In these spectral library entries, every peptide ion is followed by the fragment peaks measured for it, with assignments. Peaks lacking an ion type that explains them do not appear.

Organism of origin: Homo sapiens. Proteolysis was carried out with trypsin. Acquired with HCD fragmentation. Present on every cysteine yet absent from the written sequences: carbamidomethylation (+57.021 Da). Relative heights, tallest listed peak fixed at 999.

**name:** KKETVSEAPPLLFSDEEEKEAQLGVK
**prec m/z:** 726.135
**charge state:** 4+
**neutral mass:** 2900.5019
mz	rel. int.	ion
120.081	247	F immonium
129.102	704	b2(2+)
130.086	215	y1-NH3
141.102	95	AP-CO internal
147.113	445	y1
169.097	109	AP internal
173.128	142	TV-CO internal
183.149	517	PL-CO internal
189.087	127	SE-CO internal
195.113	91	PP internal
201.123	101	TV internal
211.144	568	PL internal
217.082	317	SE internal
240.134	129	KE-H2O internal
246.181	110	y2
258.145	97	KE internal
288.119	217	SEA internal
303.203	374	y3
308.197	209	y6(2+)
324.228	389	PLL internal
416.286	288	y4
421.281	196	PPLL internal
428.229	91	b8-H2O(2+)
437.238	163	b8(2+)
485.764	235	b9(2+)
534.290	129	b10(2+)
544.346	127	y5
568.348	179	b5-H2O
586.356	205	b5
615.382	338	y6
630.327	150	y11(2+)
644.670	190	y17(3+)
677.021	999	y18(3+)
687.841	97	y12(2+)
731.356	426	y13(2+)
744.425	515	y7
802.433	161	b7
804.891	671	y14(2+)
845.474	107	a8
855.458	254	b8-H2O
861.433	640	y15(2+)
872.520	249	y8
873.465	963	b8
917.975	286	y16(2+)
966.502	748	y17(2+)
1001.565	160	y9
1015.028	517	y18(2+)
1130.609	119	y10
1259.647	106	y11
1461.707	200	y13
1608.774	112	y14
P(correct): 99%

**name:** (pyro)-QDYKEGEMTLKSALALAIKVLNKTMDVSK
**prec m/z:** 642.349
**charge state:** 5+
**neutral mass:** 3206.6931
mz	rel. int.	ion
129.103	999	y1-H2O
130.087	79	y1-NH3
136.076	98	Y immonium
147.113	119	y1
157.134	127	AL-CO internal
185.129	96	AL internal
216.135	87	y2-H2O
234.145	253	y2
242.187	83	LK internal
243.146	55	NK internal
256.166	69	ALA internal
272.160	76	SAL internal
292.166	53	YK internal
333.214	331	y3
341.255	73	IKV internal
343.198	73	SALA internal
348.122	53	TMD internal
369.250	66	ALAL internal
400.257	91	LKSA internal
412.296	62	AIKV internal
448.242	220	y4
567.815	158	y10(2+)
579.282	375	y5
629.258	75	b5-H2O
631.860	201	y11(2+)
638.943	111	p-NH3(5+)
639.145	80	p-NH3(5+)+i
639.341	91	p-NH3(5+)+2i
639.544	66	p-NH3(5+)+3i
647.268	127	b5
662.320	69	y6-H2O
680.327	356	y6
688.406	140	y12(2+)
723.929	183	y13(2+)
732.841	52	b13(2+)
780.474	110	y14(2+)
789.380	79	b14(2+)
808.419	52	y7
833.332	103	b7
922.465	104	y8
964.364	60	b8
1035.555	104	y9
1047.409	69	b9-H2O
1065.419	51	b9
1134.624	78	y10
1160.487	71	b10-H2O
1178.502	91	b10
P(correct): 99%

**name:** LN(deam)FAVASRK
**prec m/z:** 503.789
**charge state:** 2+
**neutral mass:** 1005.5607
mz	rel. int.	ion
120.080	415	F immonium
129.102	127	y1-H2O
130.086	79	y1-NH3
147.112	171	y1
159.077	41	AS internal
171.113	45	AV internal
211.109	42	b2-H2O
219.113	76	FA internal
229.118	444	b2
235.107	223	N(deam)F-CO internal
263.102	144	N(deam)F internal
303.216	59	y2
316.200	58	y6(2+)
334.139	160	N(deam)FA internal
348.190	203	a3
376.189	53	b3
389.731	198	y7(2+)
390.242	151	y3
447.247	302	y8(2+)
461.282	579	y4
494.781	90	p-H2O(2+)
560.351	639	y5
631.388	999	y6
778.454	313	y7
893.483	719	y8
P(correct): 99%

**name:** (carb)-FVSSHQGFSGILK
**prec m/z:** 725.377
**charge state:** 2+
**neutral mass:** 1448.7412
mz	rel. int.	ion
147.113	716	y1
163.086	566	a1
191.081	880	b1
260.197	796	y2
290.150	670	b2
359.169	199	b3-H2O
411.197	154	VSSH internal
493.775	575	y9(2+)
517.330	153	y5
537.290	256	y10(2+)
580.808	798	y11(2+)
601.272	159	b5
630.341	513	y12(2+)
716.376	194	p-H2O(2+)
716.864	398	p-NH3(2+)
721.426	728	y7
729.328	242	b6
832.458	343	y8-NH3
849.480	596	y8
933.426	233	b8
986.542	580	y9
1059.461	190	b10-H2O
1073.578	365	y10
1077.475	475	b10
1160.606	999	y11
1190.561	591	b11
1303.636	161	b12
1304.634	191	b12+i
P(correct): 99%